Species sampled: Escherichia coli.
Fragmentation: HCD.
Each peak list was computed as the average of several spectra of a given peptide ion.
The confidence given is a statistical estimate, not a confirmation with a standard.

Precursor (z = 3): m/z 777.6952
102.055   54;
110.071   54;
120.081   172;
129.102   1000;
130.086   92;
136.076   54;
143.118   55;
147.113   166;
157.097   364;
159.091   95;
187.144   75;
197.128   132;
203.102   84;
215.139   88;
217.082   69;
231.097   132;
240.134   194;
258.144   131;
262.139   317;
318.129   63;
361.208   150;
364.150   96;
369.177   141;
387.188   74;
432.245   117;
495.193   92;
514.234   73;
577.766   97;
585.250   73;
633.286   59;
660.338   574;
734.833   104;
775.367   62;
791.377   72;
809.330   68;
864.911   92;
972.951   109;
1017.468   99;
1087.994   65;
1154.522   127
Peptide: [Carbamyl]-ITESEFLWQHNQDPMAVDK - secure, 99%
Mods: carbamylation on the N-terminus
Chemical formula: C102H151N27O34S
Protein match: Transaldolase B (talB, P0A870)
Position in protein: 276-294
Organism: Escherichia coli
Order not shown by the fragments: S4-E5, W8-Q9, N11-Q12, P14-M15
Peak identities:
E immonium: 102.055
H immonium: 110.071
F immonium: 120.081
a1: 129.102
y1-NH3: 130.086
y1: 147.113
b1: 157.097
W immonium: 159.091
internal-TE-CO: 203.102
internal-ES: 217.082
internal-TE: 231.097
b2-H2O: 240.134
b2: 258.144
y2: 262.139
internal-TES: 318.129
y3: 361.208
internal-SEF: 364.150
b3-H2O: 369.177
b3: 387.188
y4: 432.245
internal-HNQD: 495.193
internal-PMAVD: 514.234
y10++: 577.766
b5-H2O: 585.250
y11-NH3++: 633.286
y6: 660.338
y12++: 734.833
y7: 775.367
y13++: 791.377
y14++: 864.911
y16++: 972.951
y9: 1017.468
y18++: 1087.994
y10: 1154.522